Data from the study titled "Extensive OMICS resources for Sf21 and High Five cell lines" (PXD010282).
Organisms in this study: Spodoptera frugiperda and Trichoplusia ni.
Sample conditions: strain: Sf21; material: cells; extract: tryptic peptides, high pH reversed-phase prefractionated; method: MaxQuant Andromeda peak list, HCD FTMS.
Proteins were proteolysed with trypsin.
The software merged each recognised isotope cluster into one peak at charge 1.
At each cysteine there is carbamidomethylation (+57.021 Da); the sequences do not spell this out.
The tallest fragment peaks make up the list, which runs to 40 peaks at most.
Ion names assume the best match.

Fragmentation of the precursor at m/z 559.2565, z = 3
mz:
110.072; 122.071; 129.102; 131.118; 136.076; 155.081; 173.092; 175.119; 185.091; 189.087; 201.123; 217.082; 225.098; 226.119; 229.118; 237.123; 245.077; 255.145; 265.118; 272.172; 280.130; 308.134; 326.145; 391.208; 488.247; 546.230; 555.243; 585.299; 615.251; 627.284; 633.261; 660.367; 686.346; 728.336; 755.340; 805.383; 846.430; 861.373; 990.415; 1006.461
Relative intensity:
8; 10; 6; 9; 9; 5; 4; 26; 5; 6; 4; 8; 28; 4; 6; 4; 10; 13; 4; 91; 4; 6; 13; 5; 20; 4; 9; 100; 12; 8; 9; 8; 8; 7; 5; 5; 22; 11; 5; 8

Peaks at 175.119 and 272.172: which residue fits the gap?
They sit 97.053 apart, and that matches proline (P) (residue mass 97.053).

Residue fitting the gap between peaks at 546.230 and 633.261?
A gap of 87.031 fits serine (S), residue mass 87.032.

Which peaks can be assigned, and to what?
  175.119 y1
  272.172 y2
  488.247 y4
  585.299 y5
  686.346 y6
  225.098 b2
  326.145 b3
  546.230 b5
  633.261 b6
  861.373 b8
  990.415 b9
  255.145 y2-17
  308.134 b3-18
  615.251 b6-18
  728.336 b7-18
  185.091 int(PS)
  189.087 int(SE-28)
  201.123 int(SL)
  217.082 int(SE)
  229.118 int(LD)
  237.123 int(TY-28)
  245.077 int(DE)
  265.118 int(TY)
  110.072 imm H
  136.076 imm Y

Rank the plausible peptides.
SHTYGSLDETPSEPR (prob. 99%)

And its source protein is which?
SFRICE_002536 (SFRICE_002536, A0A2H1WD89, Spodoptera frugiperda), residues 38 to 52; number of other genes with the same peptide: 1.

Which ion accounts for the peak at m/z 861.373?
m/z 861.373 is due to b8, that is, the first 8 residues (SHTYGSLD), charge 1+.

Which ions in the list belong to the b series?
b2, b3, b5, b6, b8 and b9.

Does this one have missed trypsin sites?
It has none.